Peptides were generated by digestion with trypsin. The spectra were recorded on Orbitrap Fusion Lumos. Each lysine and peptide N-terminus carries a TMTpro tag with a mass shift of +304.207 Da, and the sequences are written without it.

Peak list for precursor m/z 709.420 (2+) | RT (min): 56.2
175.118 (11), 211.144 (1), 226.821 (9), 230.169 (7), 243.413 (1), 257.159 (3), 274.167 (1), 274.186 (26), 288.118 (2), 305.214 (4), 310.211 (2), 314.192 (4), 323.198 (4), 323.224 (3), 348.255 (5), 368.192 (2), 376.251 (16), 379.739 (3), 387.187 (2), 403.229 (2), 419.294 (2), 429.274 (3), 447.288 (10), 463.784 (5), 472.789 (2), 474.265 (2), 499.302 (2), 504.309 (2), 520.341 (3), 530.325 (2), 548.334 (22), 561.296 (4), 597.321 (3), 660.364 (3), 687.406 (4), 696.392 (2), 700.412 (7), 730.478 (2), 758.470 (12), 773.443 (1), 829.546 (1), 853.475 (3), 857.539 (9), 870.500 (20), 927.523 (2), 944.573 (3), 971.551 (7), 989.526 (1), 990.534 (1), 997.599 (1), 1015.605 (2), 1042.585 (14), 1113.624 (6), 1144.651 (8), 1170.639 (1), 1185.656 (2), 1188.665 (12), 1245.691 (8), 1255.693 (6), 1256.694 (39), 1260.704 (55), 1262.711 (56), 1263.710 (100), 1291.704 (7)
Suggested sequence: AATPLVSAEVR
Confidence: high
Not ruled out: -
Molecular formula: C56[13C]7H109N15[15N]2O19; Monoisotopic mass: 1416.8261 Da; Intensity explained: 39%; Neutral mass: 1416.825 Da; Order not shown by the fragments: none
Marked peaks: y2 (274.186); b3 (548.334); y8 (870.500); b1 (376.251); y10 (1042.585); b5 (758.470); y1 (175.118); b2 (447.288); b6 (857.539); b9 (1144.651); y9 (971.551); prec-18(2+) (700.412); a1 (348.255); cleaved tag (305.214); y5 (561.296); b2-18 (429.274); y2-17 (257.159); b7 (944.573); int PLVSAE (597.321); y8-17 (853.475); y6 (660.364); a3 (520.341); b3-18 (530.325); a5 (730.478); int PLV (310.211); int SAE (288.118); y4 (474.265); a2 (419.294); b8 (1015.605); y3 (403.229); int VSAE (387.187); b8-18 (997.599); y7 (773.443); a6 (829.546)